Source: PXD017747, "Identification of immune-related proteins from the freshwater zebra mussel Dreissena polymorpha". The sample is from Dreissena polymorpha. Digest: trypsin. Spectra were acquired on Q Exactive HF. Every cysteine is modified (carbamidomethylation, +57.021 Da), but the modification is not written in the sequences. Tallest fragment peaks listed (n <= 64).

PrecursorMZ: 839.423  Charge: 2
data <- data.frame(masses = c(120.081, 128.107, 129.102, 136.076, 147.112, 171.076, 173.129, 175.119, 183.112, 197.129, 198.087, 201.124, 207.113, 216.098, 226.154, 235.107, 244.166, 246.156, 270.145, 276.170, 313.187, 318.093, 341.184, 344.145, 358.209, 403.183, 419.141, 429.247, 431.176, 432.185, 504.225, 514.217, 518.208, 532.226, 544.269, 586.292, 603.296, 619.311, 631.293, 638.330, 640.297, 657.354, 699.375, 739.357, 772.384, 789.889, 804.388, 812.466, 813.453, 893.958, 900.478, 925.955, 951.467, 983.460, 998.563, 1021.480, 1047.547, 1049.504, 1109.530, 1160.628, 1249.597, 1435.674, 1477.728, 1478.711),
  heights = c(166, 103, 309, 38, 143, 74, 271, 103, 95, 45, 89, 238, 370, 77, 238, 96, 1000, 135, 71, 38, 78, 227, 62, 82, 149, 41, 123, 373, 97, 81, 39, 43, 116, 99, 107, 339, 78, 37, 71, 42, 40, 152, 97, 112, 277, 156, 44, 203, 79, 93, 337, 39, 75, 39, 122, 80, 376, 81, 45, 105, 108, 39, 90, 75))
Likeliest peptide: VTSDDLFKDIDANPK
ID confidence: 0.99
Molecular formula: C73H116N18O27; Calculated monoisotopic mass: 1676.8257 Da; Backbone bonds with an ion: 13 of 14; Neutral mass: 1676.831 Da; Order not fixed by the main ion series: S3-D4
Peak annotations:
120.081	imm F
129.102	y1-H2O
147.112	y1
173.129	a2
183.112	b2-H2O
201.124	b2
226.154	y2-H2O
244.166	y2
270.145	b3-H2O
276.170	FK internal
318.093	SDD internal
341.184	y3-NH3
344.145	DDL internal
358.209	y3
403.183	b4
419.141	TSDD internal
429.247	y4
431.176	SDDL internal
518.208	b5
544.269	y5
603.296	a6
631.293	b6
638.330	y11++
657.354	y6
739.357	y13++
772.384	y7
789.889	y14++
900.478	y8
1021.480	b9
1047.547	y9
1160.628	y10
1249.597	b11
1477.728	y13